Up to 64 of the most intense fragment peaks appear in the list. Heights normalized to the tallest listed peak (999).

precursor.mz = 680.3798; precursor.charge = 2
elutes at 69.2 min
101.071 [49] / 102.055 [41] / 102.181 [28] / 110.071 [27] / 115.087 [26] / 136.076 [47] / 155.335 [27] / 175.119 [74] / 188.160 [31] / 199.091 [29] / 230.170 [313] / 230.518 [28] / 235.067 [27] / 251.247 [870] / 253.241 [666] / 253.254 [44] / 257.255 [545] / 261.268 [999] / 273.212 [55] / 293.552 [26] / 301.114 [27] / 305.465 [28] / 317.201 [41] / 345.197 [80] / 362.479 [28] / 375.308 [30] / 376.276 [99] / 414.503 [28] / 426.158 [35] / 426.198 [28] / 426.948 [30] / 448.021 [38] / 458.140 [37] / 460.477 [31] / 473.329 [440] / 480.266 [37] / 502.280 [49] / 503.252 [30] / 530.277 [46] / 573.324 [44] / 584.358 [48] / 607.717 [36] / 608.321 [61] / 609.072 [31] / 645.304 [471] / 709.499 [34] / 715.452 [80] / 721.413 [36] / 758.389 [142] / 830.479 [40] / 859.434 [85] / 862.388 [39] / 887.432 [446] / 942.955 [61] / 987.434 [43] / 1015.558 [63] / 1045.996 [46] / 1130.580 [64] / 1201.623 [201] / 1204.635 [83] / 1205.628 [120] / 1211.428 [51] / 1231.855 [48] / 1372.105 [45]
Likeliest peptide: [+229.1629]-DGQDIEPK[+229.1629]
Match confidence: 0.99
Modified residues: a TMT 6/10/11-plex tag on the N-terminus and a TMT 6/10/11-plex tag on K8
Formula: C53[13C]8H100N12[15N]2O20
Calculated monoisotopic mass: 1358.7447 Da
Backbone bonds with an ion: 6 of 7
From protein: YTH domain-containing protein 1 (MGAL_10B021696, A0A8B6BS58)
Residues: 411-418
Protein's organism: Mytilus galloprovincialis
Residues the ladder does not order: G2-Q3
Annotated peaks: 101.071 = imm Q; 102.055 = imm E; 230.170 = whole tag; 301.114 = internal-GQD; 317.201 = a1; 345.197 = b1; 376.276 = y1; 473.329 = y2; 502.280 = a3; 530.277 = b3; 584.358 = y3-H2O; 645.304 = b4; 715.452 = y4; 758.389 = b5; 830.479 = y5; 859.434 = a6; 887.432 = b6; 1015.558 = y7

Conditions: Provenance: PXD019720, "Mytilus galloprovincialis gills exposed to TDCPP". The sample analysed here came from Mytilus galloprovincialis. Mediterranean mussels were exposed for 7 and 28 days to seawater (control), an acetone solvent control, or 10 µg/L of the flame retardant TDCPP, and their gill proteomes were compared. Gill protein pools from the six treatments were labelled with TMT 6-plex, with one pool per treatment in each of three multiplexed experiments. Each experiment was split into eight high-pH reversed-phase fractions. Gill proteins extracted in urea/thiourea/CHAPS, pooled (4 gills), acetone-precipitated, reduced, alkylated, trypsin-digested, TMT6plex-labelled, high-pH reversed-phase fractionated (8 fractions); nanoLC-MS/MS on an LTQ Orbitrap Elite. Proteolysis: trypsin. Spectrometer: LTQ Orbitrap Elite.